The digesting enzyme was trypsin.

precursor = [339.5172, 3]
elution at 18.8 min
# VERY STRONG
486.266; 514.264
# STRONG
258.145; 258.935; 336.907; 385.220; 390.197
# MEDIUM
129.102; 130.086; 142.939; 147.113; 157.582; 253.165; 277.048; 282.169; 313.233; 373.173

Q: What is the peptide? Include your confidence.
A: LRDEINEK (prob. 0.95)

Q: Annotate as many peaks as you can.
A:
  129.102 y1-H2O+
  130.086 y1-NH3+
  147.113 y1+
  253.165 b2-NH3+
  258.145 y2-H2O+
  373.173 y3-NH3+
  385.220 b3+
  390.197 y3+
  486.266 a4+
  514.264 b4+